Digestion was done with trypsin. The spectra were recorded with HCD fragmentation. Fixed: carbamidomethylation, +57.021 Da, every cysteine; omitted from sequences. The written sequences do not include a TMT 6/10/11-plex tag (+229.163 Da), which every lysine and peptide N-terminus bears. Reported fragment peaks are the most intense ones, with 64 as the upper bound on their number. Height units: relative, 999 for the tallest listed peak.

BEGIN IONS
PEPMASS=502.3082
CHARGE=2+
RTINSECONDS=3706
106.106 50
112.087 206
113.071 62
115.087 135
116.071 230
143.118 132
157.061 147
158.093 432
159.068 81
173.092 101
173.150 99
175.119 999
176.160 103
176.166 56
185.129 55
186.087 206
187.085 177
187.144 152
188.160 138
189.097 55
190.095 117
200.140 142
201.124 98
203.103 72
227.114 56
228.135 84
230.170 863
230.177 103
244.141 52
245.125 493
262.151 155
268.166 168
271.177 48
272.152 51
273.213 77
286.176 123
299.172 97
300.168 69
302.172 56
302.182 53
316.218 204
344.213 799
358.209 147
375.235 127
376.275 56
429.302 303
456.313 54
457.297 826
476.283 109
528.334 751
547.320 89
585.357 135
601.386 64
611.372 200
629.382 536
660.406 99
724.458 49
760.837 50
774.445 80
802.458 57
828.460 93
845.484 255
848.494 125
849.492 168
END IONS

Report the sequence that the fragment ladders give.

Neutral mass 1002.602 Da (precursor m/z 502.3082, 2+).

The y ladder begins at 19.018 (water plus a proton) and is read from the C-terminus:
y1 175.119: +156.101 = R
y2 262.151: +87.032 = S
y3 375.235: +113.084 = L/I
y4 476.283: +101.048 = T
y5 547.320: +71.037 = A
y6 660.406: +113.086 = L/I
The gap from the last y ion to the whole peptide (MH+) is 343.20, which corresponds to N with the terminal +229.16

Reading the b ions from the N-terminus, with a proton (1.007) as the start:
b1 344.213: +343.206 = N with the terminal +229.16
b2 457.297: +113.084 = L/I
b3 528.334: +71.037 = A
b4 629.382: +101.048 = T
From the final b ion to the full peptide (MH+, water subtracted): 356.22 = an open gap

Spectrum assigned to NIATLSR (calc. 1002.602 Da). The steps do not tell L from I, so the letters chosen there are not shown by the ladders.

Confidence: confident
Peak identities:
112.087 → immonium R-NH3
158.093 → y1-NH3
173.092 → AT internal
175.119 → y1
185.129 → IA internal
201.124 → LS internal
230.170 → cleaved tag
244.141 → y2-H2O
245.125 → y2-NH3
262.151 → y2
268.166 → IAT-H2O internal
286.176 → IAT internal
302.172 → TLS internal
316.218 → a1
344.213 → b1
358.209 → y3-NH3
375.235 → y3
429.302 → a2
457.297 → b2
476.283 → y4
528.334 → b3
547.320 → y5
601.386 → a4
611.372 → b4-H2O
629.382 → b4
660.406 → y6
724.458 → b5-H2O